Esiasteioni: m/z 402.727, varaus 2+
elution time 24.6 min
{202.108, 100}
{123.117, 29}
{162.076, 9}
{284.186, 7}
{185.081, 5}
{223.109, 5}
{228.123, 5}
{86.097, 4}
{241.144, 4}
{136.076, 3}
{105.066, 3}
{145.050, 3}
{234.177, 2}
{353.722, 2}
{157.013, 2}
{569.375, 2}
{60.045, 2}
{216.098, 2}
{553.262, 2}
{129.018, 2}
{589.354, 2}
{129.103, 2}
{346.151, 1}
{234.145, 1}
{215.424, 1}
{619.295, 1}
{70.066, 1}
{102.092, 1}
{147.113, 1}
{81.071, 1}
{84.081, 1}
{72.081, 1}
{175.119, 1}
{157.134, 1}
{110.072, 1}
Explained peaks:
| m/z | ion |
|---|---|
| 86.097 | immonium L/I |
| 60.045 | a1+ |
| 216.098 | b2+ |
| 589.354 | y5+ |
| 129.103 | y1-H2O+ |
| 234.145 | y2+ |
| 147.113 | y1+ |
| 84.081 | immonium K-NH3 |
Candidates, best first:
#1 SQELLSK, probability 0.85
Modified residues: none
Calculated monoisotopic mass: 803.4389 Da
Intensity explained: 7%
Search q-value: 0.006
Precursor neutral mass: 803.439 Da
Residues the ladder does not order: S1-Q2, E3-L5

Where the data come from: Organism of origin: Mus musculus. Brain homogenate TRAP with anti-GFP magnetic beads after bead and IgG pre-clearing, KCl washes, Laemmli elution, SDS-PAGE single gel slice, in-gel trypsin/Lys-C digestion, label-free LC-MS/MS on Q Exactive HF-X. The peptides come from proteins digested with trypsin. Which fragmentation method? HCD.